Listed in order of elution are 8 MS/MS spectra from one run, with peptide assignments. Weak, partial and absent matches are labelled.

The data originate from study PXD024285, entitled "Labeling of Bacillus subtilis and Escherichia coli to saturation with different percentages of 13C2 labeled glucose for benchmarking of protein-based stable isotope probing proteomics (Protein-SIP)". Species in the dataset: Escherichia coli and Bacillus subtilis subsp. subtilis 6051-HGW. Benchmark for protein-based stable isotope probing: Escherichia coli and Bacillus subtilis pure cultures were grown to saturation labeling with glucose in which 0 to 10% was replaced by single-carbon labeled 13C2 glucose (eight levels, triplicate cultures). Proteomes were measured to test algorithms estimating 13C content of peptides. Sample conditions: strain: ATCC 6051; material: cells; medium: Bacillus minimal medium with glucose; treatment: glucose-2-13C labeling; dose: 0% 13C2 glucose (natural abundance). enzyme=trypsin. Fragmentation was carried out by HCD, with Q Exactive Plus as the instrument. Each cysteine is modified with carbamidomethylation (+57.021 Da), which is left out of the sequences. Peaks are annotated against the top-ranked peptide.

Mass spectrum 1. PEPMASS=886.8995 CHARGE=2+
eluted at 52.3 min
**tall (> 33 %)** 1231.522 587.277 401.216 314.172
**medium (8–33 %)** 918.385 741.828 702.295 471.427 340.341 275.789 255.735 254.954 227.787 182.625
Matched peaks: y3 401.216 | y5 587.277 | y8 918.385 | y11 1231.522 | b3 314.172
Sequence: ELAVEAQNDTN[+0.9840]GEPER (0.90)
Precursor error: -0.9 ppm; Cleavages seen: 5 of 15; Taxon: Bacillus subtilis; Order not fixed by the main ion series: E1-A3, V4-E5, A6-N8, D9-N11, G12-E13, P14-R16

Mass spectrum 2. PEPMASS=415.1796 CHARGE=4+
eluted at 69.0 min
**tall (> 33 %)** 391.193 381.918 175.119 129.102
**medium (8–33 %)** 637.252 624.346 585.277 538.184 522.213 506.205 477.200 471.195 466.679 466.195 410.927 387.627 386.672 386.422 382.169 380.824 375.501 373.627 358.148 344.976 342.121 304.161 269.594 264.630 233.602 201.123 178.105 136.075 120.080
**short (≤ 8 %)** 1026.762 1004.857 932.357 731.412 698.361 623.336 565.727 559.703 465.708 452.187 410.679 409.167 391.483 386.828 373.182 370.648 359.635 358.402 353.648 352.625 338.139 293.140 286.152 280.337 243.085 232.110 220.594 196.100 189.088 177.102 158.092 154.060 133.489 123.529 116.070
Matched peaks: y1 175.119 | y2 304.161 | y3 391.193 | y3++ 196.100 | y4++ 264.630 | y5 585.277 | y5++ 293.140 | y6 698.361 | y10++ 637.252 | y12+++ 477.200 | y13++++ 386.422 | b5 538.184 | y1-NH3 158.092 | y2-H2O 286.152 | y3-H2O 373.182 | a2 201.123 | prec-H2O++++ 410.679 | prec-NH3++++ 410.927 | Imm-Y 136.075 | y13++++ M+1 386.672
Sequence: DLGVDYCVIGHSER with a calcium ion in place of two protons (+37.947 Da); the site is not settled (0.90)
Taxon: Bacillus subtilis

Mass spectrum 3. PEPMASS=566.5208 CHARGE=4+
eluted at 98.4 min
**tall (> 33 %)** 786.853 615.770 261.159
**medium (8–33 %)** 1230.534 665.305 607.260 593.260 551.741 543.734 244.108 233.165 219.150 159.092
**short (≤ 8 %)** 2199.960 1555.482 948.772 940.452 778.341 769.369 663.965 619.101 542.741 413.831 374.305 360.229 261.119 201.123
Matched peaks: y2 261.119 | y10 1230.534 | y10++ 615.770 | y11++ 665.305 | y13++ 786.853 | b2 261.159 | b3 360.229 | y10-NH3++ 607.260 | y13-NH3++ 778.341 | a2 233.165 | int VT 201.123 | int GW 244.108 | Imm-W 159.092
Sequence: IFVTTEGWVPIYEKDSVNQ, carrying a calcium ion in place of two protons (+37.947 Da) at an undetermined site (0.40)

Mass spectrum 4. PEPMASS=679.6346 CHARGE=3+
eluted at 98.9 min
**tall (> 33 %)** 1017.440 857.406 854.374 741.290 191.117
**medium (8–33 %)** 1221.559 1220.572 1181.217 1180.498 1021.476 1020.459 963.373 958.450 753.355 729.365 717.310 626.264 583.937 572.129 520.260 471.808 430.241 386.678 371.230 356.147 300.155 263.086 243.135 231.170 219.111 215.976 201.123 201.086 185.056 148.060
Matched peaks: y1 148.060 | y2 263.086 | y5 626.264 | y6 741.290 | y7 854.374 | y8 1017.440 | y9 1180.498 | b3 371.230 | b7 857.406 | b8 1020.459 | int IE 243.135
Sequence: KIEENDQYYLDLLDDE with a sodium ion in place of a proton (+21.982 Da); the site is not settled (0.90)
Taxon: Bacillus subtilis

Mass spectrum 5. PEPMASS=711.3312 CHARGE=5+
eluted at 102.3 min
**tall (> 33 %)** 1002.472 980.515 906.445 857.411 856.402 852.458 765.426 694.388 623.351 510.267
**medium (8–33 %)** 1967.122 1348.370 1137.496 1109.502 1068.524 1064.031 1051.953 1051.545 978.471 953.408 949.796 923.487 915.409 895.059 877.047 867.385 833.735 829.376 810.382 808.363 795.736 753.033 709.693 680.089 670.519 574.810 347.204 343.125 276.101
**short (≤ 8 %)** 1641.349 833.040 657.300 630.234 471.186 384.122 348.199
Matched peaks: y3 347.204 | y4 510.267 | y5 623.351 | y6 694.388 | y7 765.426 | y8 852.458 | y9 923.487 | y10 980.515 | y11 1051.545 | y12++ 574.810 | y22++ 1064.031 | y27+++ 906.445 | y29+++ 978.471 | b3 276.101
Sequence: MGSGTDASEFADKEPFDVLVVGGGPAGASAAIYTAR with a calcium ion in place of two protons (+37.947 Da); the site is not settled (0.40)

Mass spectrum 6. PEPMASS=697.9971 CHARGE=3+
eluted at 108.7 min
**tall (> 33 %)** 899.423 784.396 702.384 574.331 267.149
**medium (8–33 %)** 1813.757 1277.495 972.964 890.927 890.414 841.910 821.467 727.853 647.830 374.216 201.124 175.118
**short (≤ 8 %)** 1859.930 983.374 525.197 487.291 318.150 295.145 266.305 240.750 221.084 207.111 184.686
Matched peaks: y1 175.118 | y3 374.216 | y4 487.291 | y5 574.331 | y6 702.384 | y11++ 647.830 | y12++ 727.853 | y13++ 784.396 | y14++ 841.910 | y15++ 899.423 | y16++ 972.964 | b2 295.145 | b4 525.197 | b10 1277.495 | y15-H2O++ 890.414 | y15-NH3++ 890.927 | a2 267.149 | int SL 201.124
Sequence: FFDDLCTINEIQSLAQR with a sodium ion in place of a proton (+21.982 Da) (unlocalised) (0.90)
Taxon: Bacillus subtilis

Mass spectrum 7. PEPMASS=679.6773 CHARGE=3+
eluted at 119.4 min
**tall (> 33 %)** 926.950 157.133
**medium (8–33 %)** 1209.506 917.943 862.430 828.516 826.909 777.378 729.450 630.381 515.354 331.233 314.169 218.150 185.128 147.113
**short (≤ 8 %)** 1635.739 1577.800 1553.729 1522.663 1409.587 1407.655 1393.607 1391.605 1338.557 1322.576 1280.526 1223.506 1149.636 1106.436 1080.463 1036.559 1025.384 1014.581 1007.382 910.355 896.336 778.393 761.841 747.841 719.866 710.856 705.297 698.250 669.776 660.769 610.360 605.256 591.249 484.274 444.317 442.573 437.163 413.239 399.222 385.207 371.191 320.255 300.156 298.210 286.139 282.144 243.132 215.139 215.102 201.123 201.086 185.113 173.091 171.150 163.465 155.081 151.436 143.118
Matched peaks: y1 147.113 | y2 218.150 | y3 331.233 | y4 444.317 | y5 515.354 | y6 630.381 | y7 729.450 | y8 828.516 | y10 1014.581 | y13++ 719.866 | y14++ 777.378 | y15++ 826.909 | y16++ 862.430 | y17++ 926.950 | b2 185.128 | b3 314.169 | b4 385.207 | b5 484.274 | b8 910.355 | b10 1080.463 | b11 1209.506 | b14 1522.663 | y2-NH3 201.123 | y13-H2O++ 710.856 | y17-H2O++ 917.943 | a2 157.133 | int EA-CO 173.091 | int EA 201.086 | int VD 215.102 | int IE-CO 215.139 | int IE 243.132 | int EAV-H2O 282.144 | int AVD 286.139 | int AIL 298.210 | int EAV 300.156 | int LGEV 399.222 | int IEAV 413.239 | int AVDE[+21.9819] 437.163
Sequence: AIEAVDECLGEVVDAILAK, carrying a sodium ion in place of a proton (+21.982 Da) at an undetermined site (0.90)
Taxon: Bacillus subtilis

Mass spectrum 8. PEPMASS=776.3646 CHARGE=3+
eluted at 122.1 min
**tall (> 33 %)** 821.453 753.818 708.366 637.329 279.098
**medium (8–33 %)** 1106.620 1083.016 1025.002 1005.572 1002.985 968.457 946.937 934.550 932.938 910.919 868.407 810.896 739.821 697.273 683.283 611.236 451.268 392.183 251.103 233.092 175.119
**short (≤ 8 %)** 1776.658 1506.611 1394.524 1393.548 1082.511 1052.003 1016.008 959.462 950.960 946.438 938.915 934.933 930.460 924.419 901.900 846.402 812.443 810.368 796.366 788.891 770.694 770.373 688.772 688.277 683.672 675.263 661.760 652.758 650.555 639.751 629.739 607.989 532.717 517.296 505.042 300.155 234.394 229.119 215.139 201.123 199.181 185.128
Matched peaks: y1 175.119 | y3 451.268 | y5 637.329 | y6 708.366 | y7 821.453 | y9 1005.572 | y10 1106.620 | y14++ 810.896 | y15++ 868.407 | y16++ 932.938 | y17++ 968.457 | y18++ 1025.002 | y18+++ 683.672 | y19++ 1082.511 | b2 279.098 | b3 392.183 | b12 1393.548 | y16-NH3++ 924.419 | y17-H2O++ 959.462 | a2 251.103 | prec-NH3+++ 770.694 | int LA 185.128 | int SI 201.123 | int DL 229.119 | int DLA 300.155 | y19++ M+1 1083.016
Sequence: YDLAEDFSIETAIIAGELYR with a calcium ion in place of two protons (+37.947 Da) (unlocalised) (0.90)
Taxon: Bacillus subtilis